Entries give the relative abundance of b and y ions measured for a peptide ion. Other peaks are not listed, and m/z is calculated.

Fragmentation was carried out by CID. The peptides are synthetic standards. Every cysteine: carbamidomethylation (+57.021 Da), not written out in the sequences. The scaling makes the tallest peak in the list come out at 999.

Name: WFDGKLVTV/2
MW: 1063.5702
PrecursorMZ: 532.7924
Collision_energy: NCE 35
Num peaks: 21
219.134 258 y2
280.194 1 y5^2
308.705 1 y6^2
318.202 29 y3
334.155 290 b2
366.219 1 y7^2
374.195 2 b6^2
423.729 13 b7^2
431.286 32 y4
439.753 2 y8^2
449.182 62 b3
474.253 282 b8^2
506.203 31 b4
559.381 14 y5
616.403 163 y6
634.298 30 b5
731.430 999 y7
747.382 33 b6
846.451 350 b7
878.498 113 y8
947.499 117 b8

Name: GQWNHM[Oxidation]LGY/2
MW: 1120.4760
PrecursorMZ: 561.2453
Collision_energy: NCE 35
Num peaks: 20
182.081 252 y1
186.087 132 b2
239.103 555 y2
312.138 1 b5^2
352.187 62 y3
372.167 62 b3
385.656 10 b6^2
442.198 118 b7^2
468.705 367 y7^2
470.708 649 b8^2
486.210 44 b4
499.222 64 y4
532.735 173 y8^2
623.268 64 b5
636.281 145 y5
750.324 204 y6
770.304 134 b6
883.388 999 b7
936.403 485 y7
940.409 562 b8

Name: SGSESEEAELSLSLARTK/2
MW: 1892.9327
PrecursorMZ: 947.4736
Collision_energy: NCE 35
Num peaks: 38
361.135 25 b4
404.262 69 y3
448.167 27 b5
475.299 173 y4
559.332 86 y10^2
577.210 45 b6
588.383 167 y5
594.851 49 y11^2
659.372 53 y12^2
675.415 592 y6
706.253 77 b7
723.894 54 y13^2
767.410 347 y14^2
777.290 70 b8
788.499 315 y7
823.897 34 b16^2
831.931 113 y15^2
874.421 47 b17^2
875.447 999 y16^2
875.531 999 y8
903.958 51 y17^2
906.332 216 b9
988.615 645 y9
1019.416 154 b10
1106.448 85 b11
1117.658 519 y10
1188.695 537 y11
1219.532 33 b12
1306.564 53 b13
1317.737 297 y12
1419.649 10 b14
1446.780 96 y13
1490.686 27 b15
1533.812 71 y14
1646.787 68 b16
1662.854 12 y15
1747.834 29 b17
1749.886 7 y16